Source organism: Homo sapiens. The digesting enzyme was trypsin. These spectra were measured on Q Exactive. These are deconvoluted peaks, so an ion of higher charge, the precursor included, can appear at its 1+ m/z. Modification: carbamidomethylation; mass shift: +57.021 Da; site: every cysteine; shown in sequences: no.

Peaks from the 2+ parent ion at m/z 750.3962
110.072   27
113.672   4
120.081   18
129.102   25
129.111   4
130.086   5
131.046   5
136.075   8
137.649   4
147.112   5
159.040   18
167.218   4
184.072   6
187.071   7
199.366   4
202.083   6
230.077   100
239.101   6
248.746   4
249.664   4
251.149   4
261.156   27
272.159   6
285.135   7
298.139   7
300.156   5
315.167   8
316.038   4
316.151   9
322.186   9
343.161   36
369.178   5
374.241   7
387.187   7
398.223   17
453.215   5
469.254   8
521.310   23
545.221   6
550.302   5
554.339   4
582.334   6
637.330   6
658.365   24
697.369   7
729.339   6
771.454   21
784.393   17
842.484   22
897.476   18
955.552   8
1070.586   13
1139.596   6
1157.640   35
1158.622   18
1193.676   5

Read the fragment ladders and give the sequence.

The precursor has m/z 750.3962 and charge 2+, which gives a neutral mass of 1498.778 Da.

y ions read from the C-terminal end; the starting point is water plus a proton (19.018):
y1 147.112: +128.094 = K
y2 261.156: +114.044 = N
y3 374.241: +113.085 = L/I
y4 521.310: +147.069 = F
y5 658.365: +137.055 = H
y6 771.454: +113.089 = L/I
y7 842.484: +71.030 = A
y9 1070.586: +228.102 = a gap, perhaps D + L/I, or E + V, or M + P, or N + N
Last y -> MH+ (whole peptide): 429.20 = a gap, left open

b-ion series, N-terminus onward, starting at 1.007 (a proton):
b1 159.040: +158.033 = D with the terminal +43.01
b2 230.077: +71.037 = A
b3 343.161: +113.084 = L/I
b5 545.221: +202.060 = a gap, perhaps A + M, or D + S
b7 729.339: +184.118 = a gap, perhaps A + L/I

Given the precursor mass, the b ion at 343.161 and the y ion at 1070.586 break bonds that are 87.05 apart: S
Given the precursor mass, the b ion at 545.221 and the y ion at 1070.586 break bonds that are 115.01 apart: D
Given the precursor mass, the b ion at 545.221 and the y ion at 842.484 break bonds that are 113.09 apart: L/I

Peptide matched to the spectrum: (carb)-DALSDLALHFLNK, computed mass 1498.778 Da. The ladders do not distinguish L from I.

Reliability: 0.90
What each peak is: 110.07 = Imm-H, 120.08 = Imm-F, 129.10 = y1-18, 130.09 = y1-17, 131.05 = a1, 147.11 = y1, 159.04 = b1, 202.08 = a2, 230.08 = b2, 251.15 = LH internal, 261.16 = y2, 272.16 = ALS internal, 285.14 = HF internal, 298.14 = LSD-18 internal, 300.16 = DLA internal, 315.17 = a3, 316.15 = LSD internal, 322.19 = ALH internal, 343.16 = b3, 374.24 = y3, 387.19 = ALSD internal, 469.25 = ALHF internal, 521.31 = y4, 545.22 = b5, 658.37 = y5, 729.34 = b7, 771.45 = y6, 842.48 = y7, 1070.59 = y9, 1157.64 = y10